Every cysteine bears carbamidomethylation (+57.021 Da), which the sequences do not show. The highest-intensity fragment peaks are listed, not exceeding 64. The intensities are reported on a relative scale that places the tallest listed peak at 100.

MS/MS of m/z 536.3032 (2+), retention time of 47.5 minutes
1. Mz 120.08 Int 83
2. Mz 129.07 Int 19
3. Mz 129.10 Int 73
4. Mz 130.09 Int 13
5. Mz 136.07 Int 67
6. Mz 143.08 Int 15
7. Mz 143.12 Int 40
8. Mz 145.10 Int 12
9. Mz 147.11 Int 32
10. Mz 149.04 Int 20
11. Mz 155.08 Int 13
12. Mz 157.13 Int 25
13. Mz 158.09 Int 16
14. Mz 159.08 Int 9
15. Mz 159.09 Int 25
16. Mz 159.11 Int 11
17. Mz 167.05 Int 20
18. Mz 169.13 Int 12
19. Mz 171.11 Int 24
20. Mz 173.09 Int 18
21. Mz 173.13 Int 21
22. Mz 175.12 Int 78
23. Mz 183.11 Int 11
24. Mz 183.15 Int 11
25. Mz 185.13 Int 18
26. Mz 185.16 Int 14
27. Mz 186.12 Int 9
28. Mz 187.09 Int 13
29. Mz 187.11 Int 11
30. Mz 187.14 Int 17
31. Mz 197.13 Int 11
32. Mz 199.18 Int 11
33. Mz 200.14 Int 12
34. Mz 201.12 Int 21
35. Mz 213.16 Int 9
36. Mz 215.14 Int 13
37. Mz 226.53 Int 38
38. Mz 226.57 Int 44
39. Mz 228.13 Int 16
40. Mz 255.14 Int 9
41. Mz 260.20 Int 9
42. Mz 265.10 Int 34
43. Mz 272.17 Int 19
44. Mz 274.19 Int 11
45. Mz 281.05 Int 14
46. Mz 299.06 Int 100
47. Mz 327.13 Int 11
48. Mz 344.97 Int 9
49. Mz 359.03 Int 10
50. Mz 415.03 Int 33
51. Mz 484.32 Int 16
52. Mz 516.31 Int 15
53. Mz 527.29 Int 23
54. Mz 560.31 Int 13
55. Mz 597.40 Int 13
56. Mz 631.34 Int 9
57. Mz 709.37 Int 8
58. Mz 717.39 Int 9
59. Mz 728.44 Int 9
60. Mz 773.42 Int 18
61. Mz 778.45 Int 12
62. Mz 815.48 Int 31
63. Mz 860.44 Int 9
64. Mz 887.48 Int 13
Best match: QQSMILVPR (0.99)
Modifications: none
Molecular formula: C46H82N14O13S
Monoisotopic mass: 1070.5906 Da
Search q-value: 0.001
Observed mass: 1070.592 Da
Fragment assignments: y1 175.12, y7 815.48, parent-18^2 527.29, y2 272.17, y1-17 158.09, y4 484.32, y5 597.40, b3-17 327.13, y2-17 255.14, y6 728.44

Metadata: Sample details: material: tomb wall material. The peptides result from digestion with trypsin. Instrument = Orbitrap Exploris 480.